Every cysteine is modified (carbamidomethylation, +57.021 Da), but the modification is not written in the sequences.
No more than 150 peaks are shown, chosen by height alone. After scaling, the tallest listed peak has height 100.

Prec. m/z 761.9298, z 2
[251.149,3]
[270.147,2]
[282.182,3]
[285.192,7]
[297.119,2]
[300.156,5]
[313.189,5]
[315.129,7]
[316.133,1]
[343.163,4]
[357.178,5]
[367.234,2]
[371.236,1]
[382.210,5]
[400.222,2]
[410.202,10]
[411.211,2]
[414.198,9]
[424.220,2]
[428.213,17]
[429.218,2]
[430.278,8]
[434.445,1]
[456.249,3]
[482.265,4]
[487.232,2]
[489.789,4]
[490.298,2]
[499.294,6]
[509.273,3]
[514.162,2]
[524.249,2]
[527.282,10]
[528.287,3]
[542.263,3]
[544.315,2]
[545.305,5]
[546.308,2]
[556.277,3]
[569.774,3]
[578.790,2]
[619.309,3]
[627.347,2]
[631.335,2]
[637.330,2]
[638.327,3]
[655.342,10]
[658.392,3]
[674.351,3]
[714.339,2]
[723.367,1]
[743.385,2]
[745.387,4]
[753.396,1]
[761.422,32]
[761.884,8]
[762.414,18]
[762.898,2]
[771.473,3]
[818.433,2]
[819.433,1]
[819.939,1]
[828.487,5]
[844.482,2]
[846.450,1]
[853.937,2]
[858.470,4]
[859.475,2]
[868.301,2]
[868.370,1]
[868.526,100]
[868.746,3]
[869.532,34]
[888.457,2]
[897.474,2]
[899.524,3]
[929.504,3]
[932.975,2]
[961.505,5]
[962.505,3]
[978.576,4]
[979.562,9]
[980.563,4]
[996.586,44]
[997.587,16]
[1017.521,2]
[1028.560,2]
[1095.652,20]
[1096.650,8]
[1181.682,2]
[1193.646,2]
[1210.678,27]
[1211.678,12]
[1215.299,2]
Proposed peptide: AGALDVQPLLDALAR
Certainty: confident
Formula: C67H115N19O21
Monoisotopic mass: 1521.8515 Da
Precursor error: -4.2 ppm
Neutral mass: 1521.845 Da
Annotation: 430.278 y4; 545.305 y5; 658.392 y6; 771.473 y7; 868.526 y8; 996.586 y9; 1095.652 y10; 1210.678 y11; 313.189 b4; 428.213 b5; 527.282 b6; 655.342 b7; 979.562 y9-NH3; 489.789 y9-H2O++; 1193.646 y11-NH3; 410.202 b5-H2O; 509.273 b6-H2O; 637.330 b7-H2O; 285.192 a4; 400.222 a5; 627.347 a7; 300.156 int ALD; 343.163 int DVQ; 357.178 int GALD; 456.249 int LDVQ; 429.218 b5 13C; 528.287 b6 13C; 546.308 y5 13C; 869.532 y8 13C; 980.563 y9-NH3 13C; 997.587 y9 13C; 1096.650 y10 13C; 1211.678 y11 13C

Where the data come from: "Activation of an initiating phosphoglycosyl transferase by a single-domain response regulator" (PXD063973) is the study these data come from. Origin (species): Myxococcus xanthus DK 1622. The protein sample was treated with trypsin for digestion. The spectra come from Orbitrap Exploris 480, and fragmentation was by HCD.